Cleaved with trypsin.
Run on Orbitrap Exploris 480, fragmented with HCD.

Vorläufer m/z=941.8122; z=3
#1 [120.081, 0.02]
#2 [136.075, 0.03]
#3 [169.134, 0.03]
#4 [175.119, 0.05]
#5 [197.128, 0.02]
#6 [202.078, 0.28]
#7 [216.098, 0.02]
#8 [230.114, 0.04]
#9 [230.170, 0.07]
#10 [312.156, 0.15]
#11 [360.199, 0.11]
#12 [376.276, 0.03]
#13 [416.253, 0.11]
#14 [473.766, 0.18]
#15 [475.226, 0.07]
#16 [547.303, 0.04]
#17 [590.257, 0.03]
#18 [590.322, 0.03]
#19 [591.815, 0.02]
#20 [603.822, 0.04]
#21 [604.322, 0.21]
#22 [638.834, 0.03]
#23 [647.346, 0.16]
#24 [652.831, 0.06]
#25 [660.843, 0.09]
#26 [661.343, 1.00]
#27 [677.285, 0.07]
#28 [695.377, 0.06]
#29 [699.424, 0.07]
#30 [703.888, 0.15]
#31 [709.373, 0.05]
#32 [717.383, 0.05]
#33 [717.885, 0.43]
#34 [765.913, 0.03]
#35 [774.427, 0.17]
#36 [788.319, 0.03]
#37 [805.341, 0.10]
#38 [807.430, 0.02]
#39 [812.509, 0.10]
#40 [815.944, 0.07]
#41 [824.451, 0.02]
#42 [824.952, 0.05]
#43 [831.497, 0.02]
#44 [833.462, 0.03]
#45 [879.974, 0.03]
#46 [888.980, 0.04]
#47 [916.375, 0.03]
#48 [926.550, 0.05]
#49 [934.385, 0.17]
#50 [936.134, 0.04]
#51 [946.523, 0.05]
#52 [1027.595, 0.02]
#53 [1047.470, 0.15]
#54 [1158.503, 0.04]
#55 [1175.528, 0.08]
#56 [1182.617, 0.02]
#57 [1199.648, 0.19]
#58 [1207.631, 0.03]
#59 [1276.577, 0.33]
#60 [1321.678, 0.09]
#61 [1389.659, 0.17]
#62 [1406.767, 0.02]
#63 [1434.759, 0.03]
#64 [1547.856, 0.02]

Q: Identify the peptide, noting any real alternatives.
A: (+229.16)-K(+229.16)EN(+0.98)DFNNIITQLEQSDDNAR
Estimated confidence: 0.98

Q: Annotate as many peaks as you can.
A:
120.081  F immonium
175.119  y1
216.098  int QS
230.114  int TQ
230.170  tag ion
360.199  y3
416.253  b3^2
473.766  b4^2
475.226  y4
547.303  b5^2
590.257  y5
604.322  b6^2
652.831  b7-NH3^2
661.343  b7^2
677.285  y6
709.373  b8-NH3^2
717.885  b8^2
765.913  b9-NH3^2
774.427  b9^2
788.319  y7-NH3
805.341  y7
815.944  b10-H2O^2
824.952  b10^2
831.497  b3
879.974  b11-H2O^2
888.980  b11^2
916.375  y8-H2O
934.385  y8
936.134  precursor-NH3^3
946.523  b4
1047.470  y9
1158.503  y10-NH3
1175.528  y10
1207.631  b6
1276.577  y11
1321.678  b7
1389.659  y12
1406.767  a8
1434.759  b8
1547.856  b9

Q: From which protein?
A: FMN-binding negative transcriptional regulator (EU348_02135, A0A411DI56, Chryseobacterium indologenes), residues 173 to 192.

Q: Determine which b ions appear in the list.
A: b3, b4, b5, b6, b7, b8, b9, b10 and b11.